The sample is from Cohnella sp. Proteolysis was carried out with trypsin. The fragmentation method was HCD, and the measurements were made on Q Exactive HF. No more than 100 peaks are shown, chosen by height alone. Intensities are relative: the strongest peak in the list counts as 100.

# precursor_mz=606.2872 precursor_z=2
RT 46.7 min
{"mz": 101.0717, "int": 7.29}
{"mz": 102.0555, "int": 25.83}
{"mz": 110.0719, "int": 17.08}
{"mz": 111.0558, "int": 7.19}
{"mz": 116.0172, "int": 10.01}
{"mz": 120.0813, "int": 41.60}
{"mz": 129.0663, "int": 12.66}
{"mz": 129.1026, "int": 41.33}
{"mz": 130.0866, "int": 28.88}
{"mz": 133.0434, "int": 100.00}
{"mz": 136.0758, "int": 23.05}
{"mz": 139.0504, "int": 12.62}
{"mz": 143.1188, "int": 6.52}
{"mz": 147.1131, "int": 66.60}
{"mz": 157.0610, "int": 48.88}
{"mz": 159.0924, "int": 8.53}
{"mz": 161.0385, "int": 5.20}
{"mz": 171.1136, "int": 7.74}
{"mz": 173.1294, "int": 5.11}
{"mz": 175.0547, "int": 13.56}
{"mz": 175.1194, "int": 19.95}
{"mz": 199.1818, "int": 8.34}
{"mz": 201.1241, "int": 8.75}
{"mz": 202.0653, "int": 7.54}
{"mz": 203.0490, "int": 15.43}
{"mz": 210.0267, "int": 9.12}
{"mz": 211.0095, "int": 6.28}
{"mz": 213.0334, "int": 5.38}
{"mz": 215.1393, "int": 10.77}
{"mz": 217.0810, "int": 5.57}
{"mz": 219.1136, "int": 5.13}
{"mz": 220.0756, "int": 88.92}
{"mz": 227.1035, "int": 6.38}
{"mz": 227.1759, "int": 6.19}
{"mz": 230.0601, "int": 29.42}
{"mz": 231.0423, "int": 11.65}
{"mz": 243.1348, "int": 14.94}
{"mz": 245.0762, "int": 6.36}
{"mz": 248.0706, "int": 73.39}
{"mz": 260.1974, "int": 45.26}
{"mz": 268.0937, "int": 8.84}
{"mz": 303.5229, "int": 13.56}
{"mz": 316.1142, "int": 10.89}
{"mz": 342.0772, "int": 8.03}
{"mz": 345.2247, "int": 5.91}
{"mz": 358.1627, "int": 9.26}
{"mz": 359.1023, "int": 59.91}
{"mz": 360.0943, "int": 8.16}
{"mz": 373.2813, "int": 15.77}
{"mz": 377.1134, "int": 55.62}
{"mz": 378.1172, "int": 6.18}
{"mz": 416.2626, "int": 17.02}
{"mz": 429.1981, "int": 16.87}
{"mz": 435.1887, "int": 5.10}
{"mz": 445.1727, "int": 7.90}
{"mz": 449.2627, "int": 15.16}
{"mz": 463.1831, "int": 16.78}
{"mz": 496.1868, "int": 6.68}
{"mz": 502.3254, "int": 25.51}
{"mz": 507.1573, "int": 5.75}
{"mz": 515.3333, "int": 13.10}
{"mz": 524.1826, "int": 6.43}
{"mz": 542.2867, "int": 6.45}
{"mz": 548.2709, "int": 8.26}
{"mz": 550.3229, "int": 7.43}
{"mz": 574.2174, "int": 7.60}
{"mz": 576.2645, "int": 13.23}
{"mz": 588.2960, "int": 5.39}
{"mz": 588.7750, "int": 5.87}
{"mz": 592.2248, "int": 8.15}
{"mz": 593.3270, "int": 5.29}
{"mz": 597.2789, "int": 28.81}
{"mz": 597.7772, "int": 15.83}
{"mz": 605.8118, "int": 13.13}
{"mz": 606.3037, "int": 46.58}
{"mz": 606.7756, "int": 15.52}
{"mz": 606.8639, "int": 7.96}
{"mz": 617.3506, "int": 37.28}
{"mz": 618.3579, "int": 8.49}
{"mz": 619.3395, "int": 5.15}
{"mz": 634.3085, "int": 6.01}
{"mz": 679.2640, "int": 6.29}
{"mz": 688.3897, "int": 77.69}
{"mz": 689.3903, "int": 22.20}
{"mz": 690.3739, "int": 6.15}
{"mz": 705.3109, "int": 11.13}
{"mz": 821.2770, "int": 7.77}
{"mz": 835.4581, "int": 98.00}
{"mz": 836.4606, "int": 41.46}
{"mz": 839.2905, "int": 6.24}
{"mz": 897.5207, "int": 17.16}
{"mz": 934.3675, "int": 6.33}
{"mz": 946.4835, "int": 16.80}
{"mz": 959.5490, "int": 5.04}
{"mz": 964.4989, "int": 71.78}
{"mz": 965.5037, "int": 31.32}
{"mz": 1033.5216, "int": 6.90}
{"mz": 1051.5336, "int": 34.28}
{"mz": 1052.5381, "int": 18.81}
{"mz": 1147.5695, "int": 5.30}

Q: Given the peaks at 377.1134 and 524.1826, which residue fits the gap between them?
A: The gap comes to 147.0692. The residue that fits is phenylalanine (F), residue mass 147.0684.

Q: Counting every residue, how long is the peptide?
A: It has 10 residues.

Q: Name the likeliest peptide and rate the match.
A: C(cam)SEFAN(deam)EIIK
Certainty: near certain, 99%
Alternatives: none in contention

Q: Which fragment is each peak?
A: 102.0555 = imm(E) | 120.0813 = imm(F) | 129.1026 = y1-H2O | 130.0866 = y1-NH3 | 133.0434 = a1 | 147.1131 = y1 | 199.1818 = II-CO internal | 215.1393 = EI-CO internal | 217.0810 = SE internal | 219.1136 = FA internal | 220.0756 = a2 | 227.1759 = II internal | 230.0601 = b2-H2O | 243.1348 = EI internal | 245.0762 = N(deam)E internal | 248.0706 = b2 | 260.1974 = y2 | 316.1142 = AN(deam)E internal | 358.1627 = N(deam)EI internal | 359.1023 = b3-H2O | 373.2813 = y3 | 377.1134 = b3 | 378.1172 = b3 iso1 | 429.1981 = AN(deam)EI internal | 435.1887 = SEFA internal | 463.1831 = EFAN(deam) internal | 496.1868 = a4 | 502.3254 = y4 | 524.1826 = b4 | 597.2789 = precursor-H2O^2 | 597.7772 = precursor-H2O^2 iso1 | 617.3506 = y5 | 618.3579 = y5 iso1 | 688.3897 = y6 | 689.3903 = y6 iso1 | 821.2770 = b7-H2O | 835.4581 = y7 | 836.4606 = y7 iso1 | 839.2905 = b7 | 934.3675 = b8-H2O | 946.4835 = y8-H2O | 964.4989 = y8 | 965.5037 = y8 iso1 | 1033.5216 = y9-H2O | 1051.5336 = y9 | 1052.5381 = y9 iso1

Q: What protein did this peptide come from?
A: Isocitrate dehydrogenase [NADP] (DFP98_10618, A0A3D9KCM5, Cohnella phaseoli), residues 419 to 428.